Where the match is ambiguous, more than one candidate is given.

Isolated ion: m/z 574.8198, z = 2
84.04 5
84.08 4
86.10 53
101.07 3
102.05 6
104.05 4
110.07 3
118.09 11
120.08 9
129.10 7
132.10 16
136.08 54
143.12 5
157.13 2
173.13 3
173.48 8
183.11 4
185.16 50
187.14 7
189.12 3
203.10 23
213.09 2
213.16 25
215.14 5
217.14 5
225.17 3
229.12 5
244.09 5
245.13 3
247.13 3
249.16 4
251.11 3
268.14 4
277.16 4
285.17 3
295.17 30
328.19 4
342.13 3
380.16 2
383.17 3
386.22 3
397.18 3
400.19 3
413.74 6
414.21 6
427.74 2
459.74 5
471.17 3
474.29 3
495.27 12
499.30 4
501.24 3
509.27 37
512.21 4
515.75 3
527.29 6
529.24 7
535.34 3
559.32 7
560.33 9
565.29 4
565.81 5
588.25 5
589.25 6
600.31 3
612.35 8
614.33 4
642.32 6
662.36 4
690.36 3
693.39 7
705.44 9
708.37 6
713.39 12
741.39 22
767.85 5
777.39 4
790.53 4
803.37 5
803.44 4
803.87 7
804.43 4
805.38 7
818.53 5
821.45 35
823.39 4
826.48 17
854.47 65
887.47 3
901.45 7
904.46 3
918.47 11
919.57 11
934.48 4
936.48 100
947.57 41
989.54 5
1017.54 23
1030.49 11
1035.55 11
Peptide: LVDQRELYL (prob. 0.99)
PTMs: none; Formula: C52H85N13O16; Precursor mass error: +1.2 ppm; Bonds covered: 8 of 8; Measured neutral mass: 1147.625 Da
Annotated peaks:
132.10 y1
295.17 y2
693.39 y5
821.45 y6
936.48 y7
1035.55 y8
213.16 b2
328.19 b3
612.35 b5
741.39 b6
854.47 b7
427.74 b7^2+
1017.54 b8
509.27 b8^2+
277.16 y2-H2O
803.44 y6-H2O
804.43 y6-NH3
918.47 y7-H2O
459.74 y7-H2O^2+
185.16 a2
713.39 a6
826.48 a7
989.54 a8
565.81 prec-H2O^2+
244.09 internal DQ
285.17 internal QR
400.19 internal DQR
414.21 internal QRE
527.29 internal QREL
529.24 internal DQRE
84.04 imm(E-H2O)
86.10 imm(L/I)
101.07 imm(Q)
102.05 imm(E)
136.08 imm(Y)

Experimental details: Derived from Homo sapiens. Conditions of this sample: run type: fraction series; strain: SK-N-MC expressing HLA-A*02:01; material: cells; health: Ewing sarcoma; treatment: interferon gamma; dose: 100 IU/mL; time: 24 h; extract: HLA class I peptides (bb7.2 immunoprecipitation); fraction: 2. There was no protease digestion in this experiment. MS2 spectra: HCD, acquired on Orbitrap Fusion.